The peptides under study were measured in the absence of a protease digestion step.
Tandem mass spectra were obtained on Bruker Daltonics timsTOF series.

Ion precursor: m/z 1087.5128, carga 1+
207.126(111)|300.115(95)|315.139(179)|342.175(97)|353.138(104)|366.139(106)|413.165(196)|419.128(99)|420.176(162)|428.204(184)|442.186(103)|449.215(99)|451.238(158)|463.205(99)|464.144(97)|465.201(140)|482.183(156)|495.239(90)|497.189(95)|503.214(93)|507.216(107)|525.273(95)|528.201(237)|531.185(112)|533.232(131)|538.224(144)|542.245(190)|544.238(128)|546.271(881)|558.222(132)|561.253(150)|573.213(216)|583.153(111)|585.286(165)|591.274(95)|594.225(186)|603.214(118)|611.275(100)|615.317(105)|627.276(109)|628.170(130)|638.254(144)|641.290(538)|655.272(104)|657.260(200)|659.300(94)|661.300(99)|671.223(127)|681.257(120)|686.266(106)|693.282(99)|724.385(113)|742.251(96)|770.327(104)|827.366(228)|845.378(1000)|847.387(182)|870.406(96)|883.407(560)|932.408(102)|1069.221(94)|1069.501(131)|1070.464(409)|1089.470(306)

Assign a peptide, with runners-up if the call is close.
LEPSDPMLW
Confidence: 0.99

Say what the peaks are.
449.215 = y3, 546.271 = y4, 661.300 = y5, 845.378 = y7, 542.245 = b5, 770.327 = b7, 883.407 = b8, 827.366 = y7-H2O, 1069.501 = precursor-H2O, 1070.464 = precursor-NH3, 300.115 = internal PSD, 528.201 = internal PSDPM, 641.290 = internal PSDPML

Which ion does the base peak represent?
The peak at m/z 845.378 comes from y7, that is, the last 7 residues (PSDPMLW), charge 1+.